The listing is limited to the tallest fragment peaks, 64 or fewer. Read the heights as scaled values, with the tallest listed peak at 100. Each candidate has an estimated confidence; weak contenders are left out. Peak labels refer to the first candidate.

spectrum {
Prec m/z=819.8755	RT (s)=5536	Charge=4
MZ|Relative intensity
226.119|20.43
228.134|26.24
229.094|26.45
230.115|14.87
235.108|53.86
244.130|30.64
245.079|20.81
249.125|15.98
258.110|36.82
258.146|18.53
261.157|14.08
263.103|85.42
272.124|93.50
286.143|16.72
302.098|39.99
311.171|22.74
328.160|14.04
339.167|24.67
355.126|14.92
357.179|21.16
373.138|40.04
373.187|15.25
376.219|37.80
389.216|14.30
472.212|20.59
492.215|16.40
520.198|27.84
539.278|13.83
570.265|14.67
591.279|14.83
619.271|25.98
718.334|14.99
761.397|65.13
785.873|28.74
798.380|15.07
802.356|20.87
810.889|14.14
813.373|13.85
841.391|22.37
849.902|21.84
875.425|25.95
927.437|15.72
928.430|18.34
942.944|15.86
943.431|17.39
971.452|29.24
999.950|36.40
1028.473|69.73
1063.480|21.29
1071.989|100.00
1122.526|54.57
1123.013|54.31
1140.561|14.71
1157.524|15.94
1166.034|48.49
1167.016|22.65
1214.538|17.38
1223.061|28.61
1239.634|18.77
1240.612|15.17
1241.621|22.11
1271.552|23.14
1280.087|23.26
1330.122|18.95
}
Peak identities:
| m/z | ion |
|---|---|
| 261.157 | y2 +NK |
| 389.216 | y3 +Q |
| 761.397 | y6 +PFQ |
| 875.425 | y7 +N |
| 1239.634 | y10 +RHA |
| 785.873 | y13++ +SED |
| 849.902 | y14++ +Q |
| 942.944 | y15++ +W |
| 971.452 | y16++ +G |
| 999.950 | y17++ +G |
| 1028.473 | y18++ +G |
| 1071.989 | y19++ +S |
| 1122.526 | y20++ +T |
| 1166.034 | y21++ +S |
| 1223.061 | y22++ +N |
| 1280.087 | y23++ +N |
| 943.431 | y26+++ +AVV |
| 263.103 | b2 +FD |
| 520.198 | b5 +EGA |
| 619.271 | b6 +V |
| 718.334 | b7 +V |
| 244.130 | y2-NH3 |
| 841.391 | y14-NH3++ |
| 1063.480 | y19-NH3++ |
| 1157.524 | y21-NH3++ |
| 1214.538 | y22-NH3++ |
| 1271.552 | y23-NH3++ |
| 928.430 | b9-H2O |
| 235.108 | a2 |
| 591.279 | a6 |
| 228.134 | int(GAV) |
| 229.094 | int(NN) |
| 245.079 | int(DE) |
| 258.110 | int(EGA) |
| 302.098 | int(DEG) |
| 328.160 | int(VNN) |
| 357.179 | int(EGAV) |
| 373.138 | int(DEGA) |
| 373.187 | int(PFQ) |
Match: FDEGAVVNNSTSGGGWQSEDRHANPFQQNK - near certain
Mods: none; Elemental formula: C138H202N44O50; Calculated monoisotopic mass: 3275.4616 Da; Mass error: +3.4 ppm; Share of listed intensity explained: 68%; Bond coverage: 20 of 29; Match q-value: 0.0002; Measured neutral mass: 3275.473 Da; Residues the ladder does not order: F1-D2, E3-G4, S18-D20, R21-A23, P25-Q27, N29-K30
Apparently also in the isolation window: VEGLTTQLLDHEER, 2+, precursor 820.42. Ions: y4 570.265, y6 798.380, y9 1140.561, y10 1241.621

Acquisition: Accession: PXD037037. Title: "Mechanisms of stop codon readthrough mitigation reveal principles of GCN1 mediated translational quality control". The study covers Caenorhabditis elegans and Homo sapiens. Digest: trypsin. Run on Q Exactive HF, fragmented with HCD.